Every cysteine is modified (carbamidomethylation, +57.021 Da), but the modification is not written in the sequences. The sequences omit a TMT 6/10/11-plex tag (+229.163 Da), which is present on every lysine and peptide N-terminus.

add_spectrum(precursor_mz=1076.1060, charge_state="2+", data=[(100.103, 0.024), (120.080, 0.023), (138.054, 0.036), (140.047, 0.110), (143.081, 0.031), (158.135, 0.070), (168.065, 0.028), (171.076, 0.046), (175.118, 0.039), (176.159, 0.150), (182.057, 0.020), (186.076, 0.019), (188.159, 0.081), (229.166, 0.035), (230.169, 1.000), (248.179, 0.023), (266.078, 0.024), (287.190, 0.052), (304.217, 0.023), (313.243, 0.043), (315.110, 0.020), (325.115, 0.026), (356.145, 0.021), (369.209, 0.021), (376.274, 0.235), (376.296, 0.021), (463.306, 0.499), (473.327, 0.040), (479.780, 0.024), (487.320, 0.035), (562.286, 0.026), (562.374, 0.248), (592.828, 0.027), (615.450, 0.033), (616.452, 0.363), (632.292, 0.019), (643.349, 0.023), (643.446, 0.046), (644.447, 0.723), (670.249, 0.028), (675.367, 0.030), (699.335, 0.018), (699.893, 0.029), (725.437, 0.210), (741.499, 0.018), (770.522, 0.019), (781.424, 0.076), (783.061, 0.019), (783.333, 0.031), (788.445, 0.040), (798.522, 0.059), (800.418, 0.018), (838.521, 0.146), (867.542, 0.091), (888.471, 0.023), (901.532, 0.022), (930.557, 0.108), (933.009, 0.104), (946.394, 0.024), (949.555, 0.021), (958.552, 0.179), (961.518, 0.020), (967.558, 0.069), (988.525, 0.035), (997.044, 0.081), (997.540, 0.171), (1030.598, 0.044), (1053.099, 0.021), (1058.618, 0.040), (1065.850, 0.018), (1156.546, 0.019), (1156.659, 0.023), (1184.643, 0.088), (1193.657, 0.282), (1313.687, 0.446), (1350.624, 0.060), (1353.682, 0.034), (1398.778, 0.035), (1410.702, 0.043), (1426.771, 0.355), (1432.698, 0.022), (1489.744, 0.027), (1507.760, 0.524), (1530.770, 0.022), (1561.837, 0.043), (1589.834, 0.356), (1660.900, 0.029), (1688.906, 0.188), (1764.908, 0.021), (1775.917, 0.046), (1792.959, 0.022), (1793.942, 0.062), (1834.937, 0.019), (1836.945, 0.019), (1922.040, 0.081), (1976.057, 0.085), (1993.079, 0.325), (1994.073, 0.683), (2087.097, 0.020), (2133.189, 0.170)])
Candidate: GKPGCPEELYVSK (confidence 99%)
Modifications: only the fixed ones | Calculated mass: 2150.2014 Da | Bonds covered: 11 of 12 | Source protein: FAS1 domain-containing protein (NEMVEDRAFT_v1g238669, A7RJ38) | Organism: Nematostella vectensis | Precursor neutral mass: 2150.197 Da | Order not shown by the fragments: P6-E7
Peak annotations: 376.274 is y_1; 463.306 is y_2; 562.374 is y_3; 725.437 is y_4; 838.521 is y_5; 967.558 is y_6; 1193.657 is y_8; 1353.682 is y_9; 1410.702 is y_10; 1507.760 is y_11; 933.009 is y_12^2; 287.190 is b_1; 644.447 is b_2; 741.499 is b_3; 798.522 is b_4; 958.552 is b_5; 1184.643 is b_7; 592.828 is b_7^2; 1313.687 is b_8; 1426.771 is b_9; 1589.834 is b_10; 1688.906 is b_11; 888.471 is b_12^2; 949.555 is y_6-H2O; 1489.744 is y_11-H2O; 616.452 is a_2; 770.522 is a_4; 930.557 is a_5; 1398.778 is a_9; 1561.837 is a_10; 1660.900 is a_11; 315.110 is internal-PGC; 356.145 is internal-PEE; 632.292 is internal-PEELY; 670.249 is internal-PGCPEE; 230.169 is tag ion

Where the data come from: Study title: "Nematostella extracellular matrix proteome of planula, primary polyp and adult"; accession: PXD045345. Sample: Nematostella vectensis. The protease used was trypsin. Acquisition was done on Q Exactive.